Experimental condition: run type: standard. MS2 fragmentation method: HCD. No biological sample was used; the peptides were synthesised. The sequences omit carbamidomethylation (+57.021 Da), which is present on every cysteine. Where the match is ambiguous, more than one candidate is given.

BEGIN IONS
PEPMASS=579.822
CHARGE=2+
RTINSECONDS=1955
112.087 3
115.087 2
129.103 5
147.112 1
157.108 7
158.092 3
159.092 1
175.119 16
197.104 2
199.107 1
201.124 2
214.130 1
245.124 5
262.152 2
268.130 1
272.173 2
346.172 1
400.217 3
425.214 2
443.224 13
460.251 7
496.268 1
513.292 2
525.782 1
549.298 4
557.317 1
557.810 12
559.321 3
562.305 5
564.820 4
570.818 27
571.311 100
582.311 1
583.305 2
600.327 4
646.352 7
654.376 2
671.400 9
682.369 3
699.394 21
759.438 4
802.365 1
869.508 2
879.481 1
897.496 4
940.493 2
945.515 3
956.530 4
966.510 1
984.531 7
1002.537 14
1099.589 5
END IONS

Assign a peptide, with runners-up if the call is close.
RGWLSVPTSR
Confidence: high, 99%
Could also be: none found

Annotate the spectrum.
175.119	y1
262.152	y2
460.251	y4
559.321	y5
646.352	y6
759.438	y7
945.515	y8
1002.537	y9
214.130	b2
513.292	b4
600.327	b5
699.394	b6
897.496	b8
984.531	b9
157.108	y1-H2O
158.092	y1-NH3
245.124	y2-NH3
346.172	y3-NH3
443.224	y4-NH3
197.104	b2-NH3
496.268	b4-NH3
582.311	b5-H2O
583.305	b5-NH3
682.369	b6-NH3
879.481	b8-H2O
966.510	b9-H2O
671.400	a6
956.530	a9
570.818	p-H2O 2+
571.311	p-NH3 2+
199.107	int PT
201.124	int LS
112.087	immonium R-NH3
159.092	immonium W

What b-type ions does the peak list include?
b2, b4, b5, b6, b8 and b9.

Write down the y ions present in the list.
y1, y2, y4, y5, y6, y7, y8 and y9.